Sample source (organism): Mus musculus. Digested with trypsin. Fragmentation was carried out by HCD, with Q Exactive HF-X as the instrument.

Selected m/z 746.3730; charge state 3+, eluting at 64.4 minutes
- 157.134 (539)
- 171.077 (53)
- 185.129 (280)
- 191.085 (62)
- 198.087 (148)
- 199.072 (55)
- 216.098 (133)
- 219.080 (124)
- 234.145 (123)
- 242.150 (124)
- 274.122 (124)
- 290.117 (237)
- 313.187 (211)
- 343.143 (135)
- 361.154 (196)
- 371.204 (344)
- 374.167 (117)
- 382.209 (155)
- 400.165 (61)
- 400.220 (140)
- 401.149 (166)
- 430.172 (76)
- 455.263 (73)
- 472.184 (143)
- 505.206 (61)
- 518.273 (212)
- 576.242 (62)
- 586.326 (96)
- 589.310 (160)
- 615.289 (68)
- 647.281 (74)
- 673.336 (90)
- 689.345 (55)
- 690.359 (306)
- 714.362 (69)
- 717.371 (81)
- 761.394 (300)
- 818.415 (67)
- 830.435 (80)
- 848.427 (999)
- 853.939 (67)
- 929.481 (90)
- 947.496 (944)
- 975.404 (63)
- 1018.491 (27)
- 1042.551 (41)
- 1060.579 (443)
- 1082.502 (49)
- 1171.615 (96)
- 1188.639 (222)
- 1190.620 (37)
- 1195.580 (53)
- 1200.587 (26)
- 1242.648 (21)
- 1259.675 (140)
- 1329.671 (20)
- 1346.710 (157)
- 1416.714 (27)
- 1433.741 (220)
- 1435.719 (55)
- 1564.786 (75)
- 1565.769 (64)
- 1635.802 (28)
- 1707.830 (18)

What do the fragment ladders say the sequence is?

Precursor m/z 746.3730, charge 3+, neutral mass 2236.097 Da.

Reading from the C-terminal end, the y series starts at water plus a proton (19.018):
y2 234.145: +215.127 = a gap, perhaps K + S
y3 371.204: +137.059 = H
y4 518.273: +147.069 = F
y5 589.310: +71.037 = A
y6 690.359: +101.049 = T
y7 761.394: +71.035 = A
y8 848.427: +87.033 = S
y9 947.496: +99.069 = V
y10 1060.579: +113.083 = L/I
y11 1188.639: +128.060 = Q
y12 1259.675: +71.036 = A
y13 1346.710: +87.035 = S
y14 1433.741: +87.031 = S
y15 1564.786: +131.045 = M
The last y ion falls 672.32 short of MH+, which corresponds to residues left unassigned

b series, N-terminal residue first, counted from a proton (1.007):
b2 185.129: +184.122 = a gap, perhaps A + L/I
b3 313.187: +128.058 = Q
b4 400.220: +87.033 = S
b? 673.336: +273.116 = a gap, perhaps S + W

These singly charged ions give only part of the sequence: [184.122]QS[273.116]MSSAQLVSATAFH[215.127]. Leu and Ile weigh the same, so both are written L.

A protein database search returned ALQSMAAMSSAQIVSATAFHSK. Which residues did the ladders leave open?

- AL: calculated 184.121, observed 184.122
- MAA: calculated 273.115, observed 273.116
- SK: calculated 215.127, observed 215.127
The whole peptide comes to 2236.098 Da, against 2236.097 measured.

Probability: 99%
Peak identities:
a_2 157.134
b_2 185.129
int(SM-CO) 191.085
int(QS-H2O) 198.087
int(QS) 216.098
int(SM) 219.080
y_2 234.145
int(LQ) 242.150
int(MAA) 274.122
int(SMA) 290.117
b_3 313.187
int(SMAA) 361.154
y_3 371.204
int(SSAQ) 374.167
b_4-H2O 382.209
b_4 400.220
y_4 518.273
y_5 589.310
b_7 673.336
y_6 690.359
y_14++ 717.371
y_7 761.394
y_16++ 818.415
y_8 848.427
y_17++ 853.939
y_9-H2O 929.481
y_9 947.496
y_20-NH3++ 1018.491
y_10 1060.579
y_11-NH3 1171.615
y_11 1188.639
y_12-NH3 1242.648
y_12 1259.675
y_13-NH3 1329.671
y_13 1346.710
y_14-NH3 1416.714
y_14 1433.741
y_15 1564.786